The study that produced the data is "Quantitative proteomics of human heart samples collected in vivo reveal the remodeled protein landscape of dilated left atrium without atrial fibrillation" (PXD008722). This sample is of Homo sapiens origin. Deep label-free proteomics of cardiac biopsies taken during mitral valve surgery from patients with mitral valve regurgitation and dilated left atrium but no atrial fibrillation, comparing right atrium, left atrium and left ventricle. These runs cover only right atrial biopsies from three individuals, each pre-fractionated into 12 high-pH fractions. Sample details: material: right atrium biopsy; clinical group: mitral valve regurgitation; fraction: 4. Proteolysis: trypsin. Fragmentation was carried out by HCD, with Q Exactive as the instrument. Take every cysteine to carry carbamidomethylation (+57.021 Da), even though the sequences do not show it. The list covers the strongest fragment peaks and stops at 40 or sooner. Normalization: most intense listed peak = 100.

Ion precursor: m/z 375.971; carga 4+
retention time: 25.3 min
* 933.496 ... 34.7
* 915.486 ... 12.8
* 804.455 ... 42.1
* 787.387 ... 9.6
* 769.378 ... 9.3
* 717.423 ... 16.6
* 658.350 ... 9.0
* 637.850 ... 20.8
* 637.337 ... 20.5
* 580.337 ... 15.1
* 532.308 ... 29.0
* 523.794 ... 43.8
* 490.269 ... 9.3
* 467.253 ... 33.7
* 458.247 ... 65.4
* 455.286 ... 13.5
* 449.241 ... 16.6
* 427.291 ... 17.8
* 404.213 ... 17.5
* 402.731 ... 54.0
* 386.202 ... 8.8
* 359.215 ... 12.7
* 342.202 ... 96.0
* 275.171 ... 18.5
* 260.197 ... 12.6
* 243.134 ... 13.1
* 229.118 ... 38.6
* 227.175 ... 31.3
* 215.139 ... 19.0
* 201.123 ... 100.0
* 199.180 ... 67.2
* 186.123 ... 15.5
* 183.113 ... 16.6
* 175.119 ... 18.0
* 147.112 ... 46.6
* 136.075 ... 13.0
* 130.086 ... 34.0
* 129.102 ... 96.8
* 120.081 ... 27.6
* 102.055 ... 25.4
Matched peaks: 147.112 -> y1, 275.171 -> y3, 404.213 -> y4, 532.308 -> y5, 717.423 -> y7, 359.215 -> y7++, 804.455 -> y8, 402.731 -> y8++, 933.496 -> y9, 467.253 -> y9++, 523.794 -> y10++, 580.337 -> y11++, 637.850 -> y12++, 227.175 -> b2, 342.202 -> b3, 455.286 -> b4, 129.102 -> y1-H2O, 130.086 -> y1-NH3, 201.123 -> y2-NH3, 386.202 -> y4-H2O, 915.486 -> y9-H2O, 458.247 -> y9-H2O++, 199.180 -> a2, 427.291 -> a4, 186.123 -> int(GK), 215.139 -> int(IE-CO), 229.118 -> int(LD), 243.134 -> int(IE), 102.055 -> immonium E
Sequence: ILDLIESGKKEGAK
ID confidence: 0.99
Lower-ranked matches: none
Modified residues: none
Formula: C66H117N17O22
Calculated monoisotopic mass: 1499.8559 Da
Share of listed intensity explained: 87%
Bonds covered: 10 of 13
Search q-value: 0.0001
Taxon: Homo sapiens
Order not shown by the fragments: G8-K9, G12-A13